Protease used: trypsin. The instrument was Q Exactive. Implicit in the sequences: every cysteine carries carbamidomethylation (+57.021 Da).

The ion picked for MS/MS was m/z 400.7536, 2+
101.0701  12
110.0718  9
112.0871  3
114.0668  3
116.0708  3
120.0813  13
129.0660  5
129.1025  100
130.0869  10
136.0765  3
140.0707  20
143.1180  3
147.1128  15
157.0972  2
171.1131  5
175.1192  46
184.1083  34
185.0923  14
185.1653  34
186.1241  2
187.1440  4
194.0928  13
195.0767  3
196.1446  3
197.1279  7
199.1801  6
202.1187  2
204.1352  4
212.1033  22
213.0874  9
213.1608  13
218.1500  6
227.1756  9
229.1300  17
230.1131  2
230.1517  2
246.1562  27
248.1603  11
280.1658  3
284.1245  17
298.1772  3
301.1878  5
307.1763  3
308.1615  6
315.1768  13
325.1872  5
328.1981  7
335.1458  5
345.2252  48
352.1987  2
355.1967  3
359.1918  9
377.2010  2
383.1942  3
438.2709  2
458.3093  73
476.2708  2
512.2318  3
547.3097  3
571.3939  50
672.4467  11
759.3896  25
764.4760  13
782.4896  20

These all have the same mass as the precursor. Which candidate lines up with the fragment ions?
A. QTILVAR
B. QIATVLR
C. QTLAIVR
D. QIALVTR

A: QTILVAR. The b and y ion matches total 7 for A, 2 for B, 5 for C and 2 for D.

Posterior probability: 0.99
Assignments: 175.1192 (y1 +R), 246.1562 (y2 +A), 345.2252 (y3 +V), 458.3093 (y4 +L), 571.3939 (y5 +I), 672.4467 (y6 +T), 230.1131 (b2 +QT), 229.1300 (y2-NH3), 328.1981 (y3-NH3), 212.1033 (b2-H2O), 213.0874 (b2-NH3), 325.1872 (b3-H2O), 438.2709 (b4-H2O), 101.0701 (a1), 202.1187 (a2), 143.1180 (internal-VA-CO), 171.1131 (internal-VA), 199.1801 (internal-IL-CO), 227.1756 (internal-IL), 112.0871 (immonium R-NH3)
Further peaks fit a co-eluting peptide: VLVKPDAVETK, 3+, precursor 400.24. Ions: 147.1128 (y1), 213.1608 (b2), 248.1603 (y2), 377.2010 (y3), 476.2708 (y4), 547.3097 (y5), 759.3896 (y7)